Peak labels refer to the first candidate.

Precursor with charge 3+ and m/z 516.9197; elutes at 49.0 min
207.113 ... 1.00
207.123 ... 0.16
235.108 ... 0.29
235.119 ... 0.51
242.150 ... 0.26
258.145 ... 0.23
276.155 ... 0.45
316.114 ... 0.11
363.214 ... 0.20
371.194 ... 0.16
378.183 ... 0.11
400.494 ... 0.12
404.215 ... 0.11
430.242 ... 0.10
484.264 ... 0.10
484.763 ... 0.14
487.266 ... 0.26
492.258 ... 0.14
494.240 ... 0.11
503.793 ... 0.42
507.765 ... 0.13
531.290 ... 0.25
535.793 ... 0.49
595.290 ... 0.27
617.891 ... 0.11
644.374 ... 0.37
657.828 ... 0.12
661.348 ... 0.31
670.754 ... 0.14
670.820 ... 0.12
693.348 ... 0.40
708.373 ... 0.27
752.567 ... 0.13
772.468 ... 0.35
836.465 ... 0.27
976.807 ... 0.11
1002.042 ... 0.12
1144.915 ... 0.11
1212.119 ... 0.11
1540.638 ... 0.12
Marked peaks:
mz,ion
494.240,y4
595.290,y5
708.373,y6
836.465,y7
487.266,y8++
535.793,y9++
657.828,y11++
693.348,y12++
235.108,b2
430.242,y4-CH4SO
531.290,y5-CH4SO
644.374,y6-CH4SO
772.468,y7-CH4SO
503.793,y9-CH4SO++
661.348,y12-CH4SO++
207.113,a2
316.114,int AED
363.214,int PHK
Top hit: YAEDPHKLTTAM[Oxidation]R
How sure: 0.99
Modified residues: oxidation on M12 | Molecular formula: C66H105N19O22S | Error: -1.9 ppm | Matched intensity: 60% | Bonds covered: 8 of 12 | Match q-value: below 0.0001 | Species: Chlorobaculum tepidum

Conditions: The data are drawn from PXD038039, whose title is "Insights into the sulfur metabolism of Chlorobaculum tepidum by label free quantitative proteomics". This one is from Chlorobaculum tepidum TLS. Recorded for this sample: material: whole cell lysate; time: 40 hours post incubation. The enzyme used for digestion was trypsin. For these spectra the fragmentation method was HCD.